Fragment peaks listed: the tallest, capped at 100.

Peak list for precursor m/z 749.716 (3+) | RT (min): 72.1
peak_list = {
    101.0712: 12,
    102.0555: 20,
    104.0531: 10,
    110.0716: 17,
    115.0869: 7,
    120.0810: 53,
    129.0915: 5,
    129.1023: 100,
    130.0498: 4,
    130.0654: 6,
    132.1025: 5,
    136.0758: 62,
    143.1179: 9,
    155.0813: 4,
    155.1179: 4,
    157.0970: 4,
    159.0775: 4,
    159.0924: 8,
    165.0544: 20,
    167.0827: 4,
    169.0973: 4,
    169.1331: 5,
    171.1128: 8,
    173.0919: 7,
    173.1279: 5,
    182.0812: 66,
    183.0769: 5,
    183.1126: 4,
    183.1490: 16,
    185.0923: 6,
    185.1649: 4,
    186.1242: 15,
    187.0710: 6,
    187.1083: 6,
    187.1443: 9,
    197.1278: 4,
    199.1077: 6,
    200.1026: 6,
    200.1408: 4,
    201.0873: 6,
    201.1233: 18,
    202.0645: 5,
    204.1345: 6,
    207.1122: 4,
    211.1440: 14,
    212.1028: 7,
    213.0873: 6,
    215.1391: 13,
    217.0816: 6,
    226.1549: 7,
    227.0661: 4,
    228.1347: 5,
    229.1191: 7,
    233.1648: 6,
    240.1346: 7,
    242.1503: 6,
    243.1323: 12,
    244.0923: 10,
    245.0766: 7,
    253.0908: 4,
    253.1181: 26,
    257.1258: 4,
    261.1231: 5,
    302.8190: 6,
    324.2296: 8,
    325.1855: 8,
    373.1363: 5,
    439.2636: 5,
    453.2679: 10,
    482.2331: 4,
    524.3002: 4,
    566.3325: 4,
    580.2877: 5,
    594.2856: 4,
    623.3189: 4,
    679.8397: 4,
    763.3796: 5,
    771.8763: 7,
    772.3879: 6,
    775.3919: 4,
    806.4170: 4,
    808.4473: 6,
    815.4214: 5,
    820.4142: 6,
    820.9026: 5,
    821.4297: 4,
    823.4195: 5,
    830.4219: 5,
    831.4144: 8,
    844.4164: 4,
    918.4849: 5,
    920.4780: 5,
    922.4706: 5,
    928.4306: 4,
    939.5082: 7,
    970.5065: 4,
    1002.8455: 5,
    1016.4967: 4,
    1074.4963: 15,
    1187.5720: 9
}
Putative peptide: GKMQGSLEDQIVAANPLLEAY
Probability: 0.90
Modifications: none
Formula: C98H159N25O33S
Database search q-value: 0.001
Annotation:
  101.0712 imm(Q)
  102.0555 imm(E)
  104.0531 imm(M)
  136.0758 imm(Y)
  169.0973 b2-NH3
  182.0812 y1
  186.1242 b2
  242.1503 internal VAA
  253.1181 y2
  257.1258 internal AAN
  324.2296 internal PLL
  325.1855 internal NPL
  373.1363 internal EDQ
  453.2679 internal PLLE
  594.2856 b11 2+
  763.3796 b15-NH3 2+
  771.8763 b15 2+
  820.4142 b16 2+
  831.4144 b8
  928.4306 b9-H2O
  1074.4963 b10
  1187.5720 b11

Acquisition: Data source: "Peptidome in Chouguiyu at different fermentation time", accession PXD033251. The sample analysed here came from Siniperca chuatsi. The sample: material: fermented fish (Chouguiyu); treatment: spontaneous fermentation; time: 8 days fermentation; extract: peptide extract (0.01 M HCl, ethanol deproteinised). No digest: the peptides were measured without adding a protease. Setup: Q Exactive HF, HCD.